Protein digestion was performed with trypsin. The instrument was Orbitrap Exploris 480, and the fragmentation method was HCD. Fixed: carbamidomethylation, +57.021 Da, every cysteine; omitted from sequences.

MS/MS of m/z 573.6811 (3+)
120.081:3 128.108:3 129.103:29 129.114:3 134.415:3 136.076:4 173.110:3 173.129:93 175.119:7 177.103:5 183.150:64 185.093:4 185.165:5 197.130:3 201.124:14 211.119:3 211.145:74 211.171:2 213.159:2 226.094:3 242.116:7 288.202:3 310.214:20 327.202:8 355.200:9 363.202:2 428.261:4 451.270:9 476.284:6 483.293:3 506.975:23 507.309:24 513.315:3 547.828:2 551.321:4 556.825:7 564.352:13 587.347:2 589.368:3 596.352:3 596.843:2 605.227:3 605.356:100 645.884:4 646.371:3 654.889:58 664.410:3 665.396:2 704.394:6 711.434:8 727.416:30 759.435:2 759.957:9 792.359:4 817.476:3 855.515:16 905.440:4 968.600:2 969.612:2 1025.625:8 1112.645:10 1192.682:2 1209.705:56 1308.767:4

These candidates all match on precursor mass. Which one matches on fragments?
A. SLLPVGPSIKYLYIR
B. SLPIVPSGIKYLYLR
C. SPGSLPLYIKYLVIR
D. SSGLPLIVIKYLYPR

B, that is, SLPIVPSGIKYLYLR. b and y ions matched in the spectrum: 15 for A, 19 for B, 4 for C and 1 for D.

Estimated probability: 99%
What each peak is: R immonium at 129.114 | Y immonium at 136.076 | a2 at 173.129 | y1 at 175.119 | internal LP-CO at 183.150 | internal PS at 185.093 | internal IV-CO at 185.165 | internal VP at 197.130 | b2 at 201.124 | internal LP at 211.145 | internal IV at 213.159 | internal PSG at 242.116 | y2 at 288.202 | internal PIV at 310.214 | internal PSGI at 355.200 | y6²⁺ at 428.261 | y3 at 451.270 | y7-NH3²⁺ at 476.284 | internal PSGIK at 483.293 | y13³⁺ at 506.975 | y13³⁺ M+1 at 507.309 | y8²⁺ at 513.315 | y9-H2O²⁺ at 547.828 | internal PIVPSG at 551.321 | y9²⁺ at 556.825 | y4 at 564.352 | b6-H2O at 589.368 | y10-H2O²⁺ at 596.352 | y10-NH3²⁺ at 596.843 | y10²⁺ at 605.356 | y11-H2O²⁺ at 645.884 | y11-NH3²⁺ at 646.371 | y11²⁺ at 654.889 | y12²⁺ at 711.434 | y5 at 727.416 | y13²⁺ at 759.957 | y6 at 855.515 | y7 at 968.600 | y7 M+1 at 969.612 | y8 at 1025.625 | y9 at 1112.645 | y10-NH3 at 1192.682 | y10 at 1209.705 | y11 at 1308.767
Likely interfering peptide: GFGSDKEAILDLITSR (3+, m/z 574.64): y3 at 363.202 | y6 at 704.394 | b8 at 792.359 | y7 at 817.476 | b9 at 905.440